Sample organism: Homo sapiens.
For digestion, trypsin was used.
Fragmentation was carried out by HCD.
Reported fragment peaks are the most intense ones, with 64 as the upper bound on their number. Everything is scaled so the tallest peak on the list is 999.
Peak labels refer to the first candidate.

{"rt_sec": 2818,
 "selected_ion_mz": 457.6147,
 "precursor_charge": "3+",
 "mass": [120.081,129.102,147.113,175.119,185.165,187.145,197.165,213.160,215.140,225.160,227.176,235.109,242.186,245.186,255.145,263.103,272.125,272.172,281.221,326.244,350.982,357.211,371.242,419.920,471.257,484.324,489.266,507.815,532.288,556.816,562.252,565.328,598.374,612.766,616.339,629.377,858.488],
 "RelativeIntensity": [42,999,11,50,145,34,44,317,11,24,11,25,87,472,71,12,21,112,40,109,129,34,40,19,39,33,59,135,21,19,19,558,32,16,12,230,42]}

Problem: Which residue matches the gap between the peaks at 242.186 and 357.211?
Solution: Between the peaks lies a gap of 115.025, matching aspartate (D), for which the residue mass is 115.027.

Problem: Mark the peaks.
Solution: 120.081 -> F immonium | 175.119 -> y1 | 225.160 -> b2-17 | 242.186 -> b2 | 255.145 -> y2-17 | 272.172 -> y2 | 357.211 -> b3 | 371.242 -> y3 | 419.920 -> y10^3 | 484.324 -> y4 | 507.815 -> y8^2 | 532.288 -> int. DFLR | 556.816 -> y9-17^2 | 565.328 -> y9^2 | 598.374 -> y5 | 629.377 -> y10^2

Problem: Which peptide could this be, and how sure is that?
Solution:
1. IKDFLRNLVPR [confident, 99%]